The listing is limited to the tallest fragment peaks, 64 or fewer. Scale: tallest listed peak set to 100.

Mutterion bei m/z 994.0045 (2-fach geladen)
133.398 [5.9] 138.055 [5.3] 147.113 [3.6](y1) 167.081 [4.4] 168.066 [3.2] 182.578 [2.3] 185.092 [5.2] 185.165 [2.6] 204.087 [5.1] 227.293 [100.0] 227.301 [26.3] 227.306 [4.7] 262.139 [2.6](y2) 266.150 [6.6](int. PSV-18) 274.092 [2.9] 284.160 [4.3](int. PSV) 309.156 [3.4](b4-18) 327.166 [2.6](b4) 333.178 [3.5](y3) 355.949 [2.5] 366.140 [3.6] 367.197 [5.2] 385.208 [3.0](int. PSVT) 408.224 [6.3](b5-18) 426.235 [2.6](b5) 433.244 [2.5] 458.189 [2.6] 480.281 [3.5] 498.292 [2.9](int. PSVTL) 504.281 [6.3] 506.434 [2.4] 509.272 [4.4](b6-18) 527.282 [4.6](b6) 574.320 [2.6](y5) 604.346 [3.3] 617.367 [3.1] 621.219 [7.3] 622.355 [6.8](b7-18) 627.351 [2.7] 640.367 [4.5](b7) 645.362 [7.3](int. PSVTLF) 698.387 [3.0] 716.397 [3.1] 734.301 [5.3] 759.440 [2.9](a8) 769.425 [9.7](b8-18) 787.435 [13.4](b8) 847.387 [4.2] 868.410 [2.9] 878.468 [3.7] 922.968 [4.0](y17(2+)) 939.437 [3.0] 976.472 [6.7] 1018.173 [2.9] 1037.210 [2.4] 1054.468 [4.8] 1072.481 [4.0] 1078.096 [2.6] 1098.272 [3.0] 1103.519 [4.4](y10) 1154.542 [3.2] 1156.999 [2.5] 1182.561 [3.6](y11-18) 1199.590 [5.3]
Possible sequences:
- AAPSVTLFPPSSEELQAN[Deamidated]K	high, 95%
Formula: C88H139N21O31
Calculated monoisotopic mass: 1985.9946 Da
Share of listed intensity explained: 28%
Measured neutral mass: 1985.994 Da

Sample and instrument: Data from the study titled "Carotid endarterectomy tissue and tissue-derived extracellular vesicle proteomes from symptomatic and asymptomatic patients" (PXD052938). The biological source of the sample is Homo sapiens. The sample was digested using trypsin. Setup: Orbitrap Exploris 480, HCD.